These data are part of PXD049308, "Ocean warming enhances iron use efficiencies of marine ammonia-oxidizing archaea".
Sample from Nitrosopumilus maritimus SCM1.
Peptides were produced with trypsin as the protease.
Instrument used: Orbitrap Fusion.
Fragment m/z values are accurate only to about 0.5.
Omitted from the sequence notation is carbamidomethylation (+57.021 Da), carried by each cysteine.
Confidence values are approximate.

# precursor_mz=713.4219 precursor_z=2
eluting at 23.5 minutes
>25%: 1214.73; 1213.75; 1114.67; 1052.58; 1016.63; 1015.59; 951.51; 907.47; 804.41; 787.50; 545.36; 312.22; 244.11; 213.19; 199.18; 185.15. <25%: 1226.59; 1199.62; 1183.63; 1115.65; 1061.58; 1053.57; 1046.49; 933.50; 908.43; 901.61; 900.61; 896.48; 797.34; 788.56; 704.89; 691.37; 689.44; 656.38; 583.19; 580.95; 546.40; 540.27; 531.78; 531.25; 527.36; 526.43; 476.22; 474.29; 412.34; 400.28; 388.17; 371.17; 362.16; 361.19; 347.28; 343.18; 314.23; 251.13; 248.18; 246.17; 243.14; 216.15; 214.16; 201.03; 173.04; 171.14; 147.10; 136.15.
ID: VIVVDINQPTVTK
Conf.: 99%
PTMs: none | Elemental formula: C64H112N16O20 | Theoretical neutral mass: 1424.8239 Da | Error: +3.8 ppm | Bonds covered: 9 of 12 | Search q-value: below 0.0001 | Protein match: Ornithine cyclodeaminase (Nmar_0863, A9A1C4) | Position in protein: 364-376 | Protein's organism: Nitrosopumilus maritimus | Neutral mass: 1424.829 Da | Order not fixed by the main ion series: V1-I2, N7-Q8, P9-T10
Labelled peaks: {"y1": 147.10, "y2": 248.18, "y3": 347.28, "y5": 545.36, "y7": 787.50, "y8": 900.61, "y9": 1015.59, "y10": 1114.67, "y11": 1213.75, "b2": 213.19, "b3": 312.22, "b5": 526.43, "y6-17": 656.38, "b10-18": 1061.58, "a2": 185.15, "y5 isotope": 546.40, "y7 isotope": 788.56, "y9 isotope": 1016.63, "y10 isotope": 1115.65, "y11 isotope": 1214.73}